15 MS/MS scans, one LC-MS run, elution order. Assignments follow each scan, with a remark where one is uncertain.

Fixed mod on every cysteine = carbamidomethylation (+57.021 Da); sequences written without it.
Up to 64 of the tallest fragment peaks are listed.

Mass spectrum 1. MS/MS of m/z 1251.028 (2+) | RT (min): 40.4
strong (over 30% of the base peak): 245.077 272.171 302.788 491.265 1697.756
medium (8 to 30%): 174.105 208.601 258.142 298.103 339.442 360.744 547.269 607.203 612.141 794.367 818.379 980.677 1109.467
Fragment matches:
  245.077 b2
  491.265 y5
  794.367 y8
  1697.756 y16
Hits: {"EDEEGTAATETEKADESTDGGMVK picked at isotope +1": 0.60}

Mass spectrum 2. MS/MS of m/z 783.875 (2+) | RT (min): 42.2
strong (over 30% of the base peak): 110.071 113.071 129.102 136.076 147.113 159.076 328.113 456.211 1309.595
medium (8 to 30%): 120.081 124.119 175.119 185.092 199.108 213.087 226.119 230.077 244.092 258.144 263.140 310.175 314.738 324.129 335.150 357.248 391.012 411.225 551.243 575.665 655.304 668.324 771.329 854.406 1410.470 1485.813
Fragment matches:
  129.102 y1-H2O
  136.076 Y immonium
  147.113 y1
  159.076 b2
  258.144 b3
  310.175 y2
  328.113 int. PDD
  411.225 y3
  456.211 int. PDDK
  655.304 y10 2+
  668.324 y5
  771.329 int. PDDKWE
  854.406 y6
  1309.595 y10
Hits: {"TGVPDDKWEQTYK": 0.99}
Mods: none; Chemical formula: C70H103N17O24

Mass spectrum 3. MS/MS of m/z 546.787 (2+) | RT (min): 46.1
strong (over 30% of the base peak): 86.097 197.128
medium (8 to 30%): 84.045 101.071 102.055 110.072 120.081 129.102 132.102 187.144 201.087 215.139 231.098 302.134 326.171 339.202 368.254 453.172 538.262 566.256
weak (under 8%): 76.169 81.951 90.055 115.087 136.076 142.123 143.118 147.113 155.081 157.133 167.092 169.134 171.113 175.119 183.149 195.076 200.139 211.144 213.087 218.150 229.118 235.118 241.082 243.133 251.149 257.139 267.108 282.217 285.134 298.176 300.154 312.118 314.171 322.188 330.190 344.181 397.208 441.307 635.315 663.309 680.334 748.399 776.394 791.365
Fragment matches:
  84.045 E-H2O immonium
  86.097 L/I immonium
  90.055 y1
  101.071 Q immonium
  102.055 E immonium
  110.072 H immonium
  143.118 a2
  171.113 b2
  300.154 b3
  339.202 int. PLQ
  453.172 int. GEEH
  538.262 a5
  566.256 b5
  635.315 a6
  663.309 b6
  748.399 a7
  776.394 b7
Hits: {"LGEEHPLQVA": 0.60}

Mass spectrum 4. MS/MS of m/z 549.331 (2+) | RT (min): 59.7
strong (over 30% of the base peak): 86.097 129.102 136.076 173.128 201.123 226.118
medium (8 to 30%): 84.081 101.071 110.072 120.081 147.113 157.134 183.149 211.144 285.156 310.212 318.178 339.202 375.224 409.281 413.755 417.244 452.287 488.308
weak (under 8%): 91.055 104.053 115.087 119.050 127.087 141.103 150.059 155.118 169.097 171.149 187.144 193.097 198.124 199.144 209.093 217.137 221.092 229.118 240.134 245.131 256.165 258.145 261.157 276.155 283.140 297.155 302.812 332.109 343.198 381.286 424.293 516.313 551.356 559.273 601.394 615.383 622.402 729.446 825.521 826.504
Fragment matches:
  84.081 K-NH3 immonium
  86.097 L/I immonium
  101.071 Q immonium
  129.102 y1-H2O
  147.113 y1
  173.128 a2
  201.123 b2
  258.145 y2-H2O
  276.155 y2
  297.155 int. APQ
  339.202 int. PQI
  375.224 y3
  413.755 y7 2+
  452.287 int. PQIL
  488.308 y4
  551.356 int. PQILV
  601.394 y5
  729.446 y6
  826.504 y7
Hits: {"SLAPQILVEK": 0.99}
Mods: none; Chemical formula: C50H88N12O15

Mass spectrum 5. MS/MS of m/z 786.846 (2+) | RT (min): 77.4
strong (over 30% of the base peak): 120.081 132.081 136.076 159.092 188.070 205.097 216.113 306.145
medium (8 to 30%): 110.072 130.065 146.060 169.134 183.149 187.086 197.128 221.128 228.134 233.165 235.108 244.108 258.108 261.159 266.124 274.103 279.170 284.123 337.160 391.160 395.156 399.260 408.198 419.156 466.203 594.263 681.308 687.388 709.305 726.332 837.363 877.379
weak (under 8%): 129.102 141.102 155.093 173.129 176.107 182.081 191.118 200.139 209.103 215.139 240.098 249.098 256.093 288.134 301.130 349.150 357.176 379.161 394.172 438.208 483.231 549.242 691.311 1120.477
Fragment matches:
  110.072 H immonium
  120.081 F immonium
  159.092 W immonium
  187.086 y1-H2O
  205.097 y1
  216.113 a2
  240.098 int. GEA-H2O
  244.108 b2
  258.108 int. GEA
  284.123 int. PAD
  288.134 y2-H2O
  301.130 b3
  306.145 y2
  337.160 int. AHQ
  408.198 int. AAHQ
  681.308 a7
  709.305 b7
  837.363 b8
  1120.477 b11
Hits: {"GWGEAAHQPADFTW": 0.99}
Mods: none; Chemical formula: C73H93N19O21

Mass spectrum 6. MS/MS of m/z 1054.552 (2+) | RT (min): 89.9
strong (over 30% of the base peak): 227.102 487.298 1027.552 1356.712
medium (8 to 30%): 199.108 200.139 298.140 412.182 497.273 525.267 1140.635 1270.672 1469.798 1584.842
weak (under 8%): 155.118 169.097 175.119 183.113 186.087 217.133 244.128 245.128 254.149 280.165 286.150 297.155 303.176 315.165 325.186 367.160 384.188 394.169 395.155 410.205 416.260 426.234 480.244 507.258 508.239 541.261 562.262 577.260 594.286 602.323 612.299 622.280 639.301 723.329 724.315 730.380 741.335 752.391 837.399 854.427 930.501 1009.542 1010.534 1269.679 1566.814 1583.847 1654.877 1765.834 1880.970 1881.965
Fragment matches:
  175.119 y1
  186.087 int. AN
  199.108 int. PE-CO
  200.139 a2
  227.102 int. PE
  286.150 y2-NH3
  297.155 int. NLS-H2O
  298.140 int. PEA
  303.176 y2
  315.165 int. NLS
  325.186 b3
  412.182 int. PEAN
  416.260 y3
  426.234 int. PSLQ
  487.298 y4
  497.273 a5
  507.258 b5-H2O
  508.239 b5-NH3
  525.267 b5
  541.261 int. PSLQD
  602.323 y5
  612.299 int. PEANLS
  622.280 b6-NH3
  730.380 y6
  752.391 b7
  930.501 y8
  1009.542 y9-H2O
  1010.534 y9-NH3
  1027.552 y9
  1140.635 y10
  1269.679 y11
  1270.672 y11 13C
  1356.712 y12
  1469.798 y13
  1566.814 y14-NH3
  1583.847 y14
  1584.842 y14 13C
  1654.877 y15
  1880.970 y17
Hits: {"NLPEANLSEIPSLQDAIQR": 0.99}
Mods: none; Chemical formula: C90H150N26O32

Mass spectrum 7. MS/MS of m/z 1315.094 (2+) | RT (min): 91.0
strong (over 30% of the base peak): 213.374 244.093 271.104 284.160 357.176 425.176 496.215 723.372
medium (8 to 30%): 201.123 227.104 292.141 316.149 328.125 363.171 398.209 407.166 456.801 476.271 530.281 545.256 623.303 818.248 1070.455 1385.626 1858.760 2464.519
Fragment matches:
  201.123 int. SI
  227.104 int. PE
  244.093 int. DQ
  271.104 y2
  284.160 b3-H2O
  292.141 int. PGH
  316.149 int. SID
  328.125 y3
  357.176 int. IDQ
  407.166 y4-H2O
  425.176 y4
  496.215 y5
  530.281 b5
  1070.455 y11
  1858.760 y17
Hits: {"ITSIDQLPEWNFDGSSTNQAPGHD": 0.90}
Mods: none; Chemical formula: C113H165N31O42

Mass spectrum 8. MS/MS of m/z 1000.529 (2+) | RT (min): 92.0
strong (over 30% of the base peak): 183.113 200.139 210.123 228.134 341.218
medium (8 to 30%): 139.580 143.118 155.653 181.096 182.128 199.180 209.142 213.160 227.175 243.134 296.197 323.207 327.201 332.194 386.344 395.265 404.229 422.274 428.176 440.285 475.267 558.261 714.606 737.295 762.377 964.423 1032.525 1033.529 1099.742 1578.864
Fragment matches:
  200.139 a2
  210.123 b2-H2O
  213.160 int. VI
  228.134 b2
  323.207 b3-H2O
  341.218 b3
  404.229 y3
  422.274 b4-H2O
  440.285 b4
  475.267 y4
  1032.525 y9
  1033.529 y9 13C
Hits: {"QVIVVTVDNPFANQAWAK": 0.90}
Mods: none; Chemical formula: C92H142N24O26

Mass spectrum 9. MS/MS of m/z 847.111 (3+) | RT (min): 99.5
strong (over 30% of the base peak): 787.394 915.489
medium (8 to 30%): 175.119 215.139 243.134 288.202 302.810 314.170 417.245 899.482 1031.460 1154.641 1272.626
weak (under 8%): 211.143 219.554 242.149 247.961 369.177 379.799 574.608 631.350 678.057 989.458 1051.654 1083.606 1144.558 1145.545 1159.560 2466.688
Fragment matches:
  175.119 y1
  215.139 int. IE-CO
  242.149 int. LQ
  243.134 int. IE
  288.202 y2
  314.170 int. IEA
  417.245 y3
  787.394 y7
  899.482 b9
  1031.460 y9
  1083.606 b11
  1154.641 b12
Hits: {"KIEAALSDALAALQIEDPSADELR": 0.90}
Mods: none; Chemical formula: C109H183N29O40

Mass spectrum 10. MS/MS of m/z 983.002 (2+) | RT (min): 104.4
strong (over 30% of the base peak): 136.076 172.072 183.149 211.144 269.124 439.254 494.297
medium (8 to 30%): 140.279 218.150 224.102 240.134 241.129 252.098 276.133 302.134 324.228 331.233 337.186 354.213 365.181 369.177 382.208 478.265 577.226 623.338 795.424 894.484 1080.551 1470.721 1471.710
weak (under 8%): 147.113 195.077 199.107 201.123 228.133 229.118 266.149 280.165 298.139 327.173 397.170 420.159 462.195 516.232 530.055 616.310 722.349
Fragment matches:
  136.076 Y immonium
  147.113 y1
  172.072 b2
  183.149 int. PL-CO
  201.123 y2-NH3
  211.144 int. PL
  218.150 y2
  229.118 int. LD
  241.129 a3
  252.098 b3-NH3
  269.124 b3
  276.133 int. FQ
  302.134 int. TAE
  324.228 int. PLL
  331.233 y3
  354.213 a4
  365.181 b4-NH3
  382.208 b4
  439.254 int. PLLD
  462.195 int. DFQA
  478.265 b5-NH3
  494.297 y4
  623.338 y5
  795.424 y7
  894.484 y8
  1080.551 y10
  1470.721 y13
  1471.710 b14
Hits: {"GNPLLDFQADVTAEYLAK": 0.99}
Mods: none; Chemical formula: C89H137N21O29

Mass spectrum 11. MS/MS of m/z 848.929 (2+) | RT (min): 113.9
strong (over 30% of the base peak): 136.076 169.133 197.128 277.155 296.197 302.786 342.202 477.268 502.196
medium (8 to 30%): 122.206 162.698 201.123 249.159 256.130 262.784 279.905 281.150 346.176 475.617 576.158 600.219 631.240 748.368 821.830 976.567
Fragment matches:
  136.076 Y immonium
  201.123 b2
  256.130 int. PSA
  281.150 y2
  296.197 b3-H2O
  477.268 b4
  502.196 int. PSAMD
  631.240 int. PSAMDE
Hits: {"LSIYLPSAMDEPVVY": 0.60}

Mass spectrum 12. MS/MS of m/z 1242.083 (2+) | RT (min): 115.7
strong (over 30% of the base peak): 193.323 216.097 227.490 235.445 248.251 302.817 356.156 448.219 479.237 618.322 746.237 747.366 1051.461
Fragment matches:
  216.097 b2
  356.156 b4-H2O
  448.219 y3
  618.322 y5
  747.366 y6
Hits: {"SQTGLIDEYEEILEDEGIWDK picked at isotope +1": 0.60}

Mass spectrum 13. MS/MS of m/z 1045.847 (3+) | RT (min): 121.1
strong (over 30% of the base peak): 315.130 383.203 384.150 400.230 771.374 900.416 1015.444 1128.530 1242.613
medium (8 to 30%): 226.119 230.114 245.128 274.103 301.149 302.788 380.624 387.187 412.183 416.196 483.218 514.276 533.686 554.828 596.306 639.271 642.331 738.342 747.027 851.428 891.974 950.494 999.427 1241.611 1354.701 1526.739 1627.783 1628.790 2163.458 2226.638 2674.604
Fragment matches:
  226.119 int. QP
  274.103 int. TGD
  315.130 b3
  383.203 y3-NH3
  384.150 int. PNGD
  387.187 int. ITGD
  400.230 y3
  412.183 b4
  483.218 b5
  514.276 y4
  596.306 int. PNGDVL
  642.331 y5
  771.374 y6
  900.416 y7
  1015.444 y8
  1128.530 y9
  1241.611 y10
  1354.701 y11
  1526.739 y13
  1627.783 y14
  1628.790 y14 13C
Hits: {"DAQPASPNGDVLVMITGDLLIDEEQNPQR": 0.99}
Mods: none; Chemical formula: C132H215N37O49S

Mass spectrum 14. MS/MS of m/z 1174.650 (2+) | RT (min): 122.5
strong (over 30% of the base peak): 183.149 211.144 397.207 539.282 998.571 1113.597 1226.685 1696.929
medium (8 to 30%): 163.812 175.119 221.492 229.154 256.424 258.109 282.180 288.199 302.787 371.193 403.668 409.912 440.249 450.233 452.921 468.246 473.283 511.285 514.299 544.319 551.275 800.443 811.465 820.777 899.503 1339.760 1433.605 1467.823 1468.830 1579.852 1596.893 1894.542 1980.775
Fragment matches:
  175.119 y1
  183.149 a2
  211.144 b2
  258.109 int. ADA
  282.180 b3
  288.199 y2
  371.193 int. LADA
  397.207 b4
  440.249 a5
  450.233 b5-H2O
  468.246 b5
  473.283 y4
  511.285 a6
  539.282 b6
  544.319 y5
  800.443 y7
  899.503 y8
  998.571 y9
  1113.597 y10
  1226.685 y11
  1339.760 y12
  1467.823 y13
  1468.830 y13 13C
  1696.929 y15
Hits: {"PLADAALTQQILDVVQQAANLR": 0.99}
Mods: none; Chemical formula: C102H174N30O33

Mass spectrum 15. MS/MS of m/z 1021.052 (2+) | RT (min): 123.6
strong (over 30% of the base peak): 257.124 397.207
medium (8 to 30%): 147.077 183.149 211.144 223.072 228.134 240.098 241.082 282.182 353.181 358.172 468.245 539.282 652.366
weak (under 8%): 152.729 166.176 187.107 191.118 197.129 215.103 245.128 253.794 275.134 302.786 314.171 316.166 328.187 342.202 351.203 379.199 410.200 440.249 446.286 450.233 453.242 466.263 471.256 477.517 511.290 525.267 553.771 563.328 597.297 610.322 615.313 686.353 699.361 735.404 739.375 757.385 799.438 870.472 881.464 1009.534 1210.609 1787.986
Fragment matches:
  147.077 y1
  191.118 a2
  257.124 y2-H2O
  275.134 y2
  316.166 b3
  597.297 b6-H2O
  615.313 b6
  686.353 b7
  739.375 b8-H2O
  757.385 b8
  870.472 b9
  1210.609 b12-NH3
Hits: {"AFPLADAALTQQILDVVQQ": 0.90}
Mods: none; Chemical formula: C92H149N23O29

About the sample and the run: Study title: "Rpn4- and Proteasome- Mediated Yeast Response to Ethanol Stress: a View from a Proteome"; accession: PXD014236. Organism(s): Saccharomyces cerevisiae. Baker's yeast strains (wild type, RPN4 deletion, and reduced-proteasome PRE1 promoter mutant) were exposed briefly to ethanol. The proteomes were compared to see how the ubiquitin-proteasome system and Rpn4 shape the ethanol stress response. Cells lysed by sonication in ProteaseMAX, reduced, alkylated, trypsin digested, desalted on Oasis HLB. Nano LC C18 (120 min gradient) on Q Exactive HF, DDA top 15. Recorded for this sample: medium: YPD. Proteins were proteolysed with trypsin. Instrument of acquisition: Q Exactive HF.